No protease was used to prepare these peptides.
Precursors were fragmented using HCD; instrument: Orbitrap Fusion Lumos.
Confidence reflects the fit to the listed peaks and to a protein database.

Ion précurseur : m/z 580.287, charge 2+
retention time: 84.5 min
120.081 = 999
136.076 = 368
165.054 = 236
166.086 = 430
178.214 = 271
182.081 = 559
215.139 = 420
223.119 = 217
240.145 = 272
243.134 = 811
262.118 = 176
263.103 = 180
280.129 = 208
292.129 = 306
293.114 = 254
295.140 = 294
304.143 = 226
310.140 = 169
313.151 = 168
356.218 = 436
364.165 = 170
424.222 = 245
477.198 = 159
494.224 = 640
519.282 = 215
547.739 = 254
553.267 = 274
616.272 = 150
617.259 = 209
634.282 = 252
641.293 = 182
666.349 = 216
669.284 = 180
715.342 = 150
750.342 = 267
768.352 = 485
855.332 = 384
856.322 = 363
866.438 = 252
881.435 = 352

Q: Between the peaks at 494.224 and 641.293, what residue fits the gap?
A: It works out to 147.069, which fits phenylalanine (F) (residue mass 147.068).

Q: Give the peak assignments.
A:
182.08 y1 +Y
310.14 y2 +Q
494.22 y4 +PS
641.29 y5 +F
243.13 b2 +LE
356.22 b3 +I
519.28 b4 +Y
666.35 b5 +F
292.13 y2-H2O
293.11 y2-NH3
477.20 y4-NH3
215.14 a2
295.14 PSQ-H2O internal
313.15 PSQ internal
424.22 IYF internal
553.27 EIYF internal
120.08 Imm-F
136.08 Imm-Y

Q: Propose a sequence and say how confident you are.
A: LEIYFPSQY - 99%

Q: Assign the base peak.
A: Assignment for m/z 120.081: Imm-F, i.e. the immonium ion of phenylalanine.

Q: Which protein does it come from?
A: Hydroxymethylglutaryl-CoA synthase, cytoplasmic (HMGCS1, Q01581), residues 22 to 30.

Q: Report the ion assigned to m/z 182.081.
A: Ion y1 is the peak at m/z 182.081: the last residue (Y), charge 1+.